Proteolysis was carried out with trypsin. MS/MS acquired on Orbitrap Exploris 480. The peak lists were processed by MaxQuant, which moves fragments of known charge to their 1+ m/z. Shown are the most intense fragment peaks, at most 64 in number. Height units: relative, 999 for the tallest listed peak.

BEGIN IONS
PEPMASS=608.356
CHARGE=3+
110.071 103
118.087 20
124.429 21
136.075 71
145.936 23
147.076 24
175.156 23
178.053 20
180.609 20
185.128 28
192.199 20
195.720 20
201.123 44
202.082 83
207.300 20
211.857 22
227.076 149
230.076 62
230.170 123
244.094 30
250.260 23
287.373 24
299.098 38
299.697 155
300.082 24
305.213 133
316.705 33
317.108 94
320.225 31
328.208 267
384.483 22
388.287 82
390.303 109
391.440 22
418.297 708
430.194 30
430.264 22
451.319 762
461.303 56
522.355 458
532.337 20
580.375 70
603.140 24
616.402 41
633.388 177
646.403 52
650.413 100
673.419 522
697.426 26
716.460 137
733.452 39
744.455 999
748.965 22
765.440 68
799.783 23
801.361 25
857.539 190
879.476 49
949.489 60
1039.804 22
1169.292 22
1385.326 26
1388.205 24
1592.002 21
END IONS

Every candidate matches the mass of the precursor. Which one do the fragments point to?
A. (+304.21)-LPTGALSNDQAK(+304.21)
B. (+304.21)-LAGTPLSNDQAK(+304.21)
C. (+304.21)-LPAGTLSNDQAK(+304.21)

Candidate A: (+304.21)-LPTGALSNDQAK(+304.21).

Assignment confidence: 99%
What each peak is:
- internal AL, 185.128
- internal LS, 201.123
- internal SN, 202.082
- internal ND, 230.076
- internal DQ, 244.094
- internal SND-18, 299.098
- intact tag, 305.213
- internal SND, 317.108
- a1, 390.303
- b1, 418.297
- internal LSND, 430.194
- y1, 451.319
- y2, 522.355
- b3, 616.402
- y3-17, 633.388
- y3, 650.413
- b4, 673.419
- a5, 716.460
- b5, 744.455
- y4, 765.440
- b6, 857.539
- y5, 879.476
- y6-17, 949.489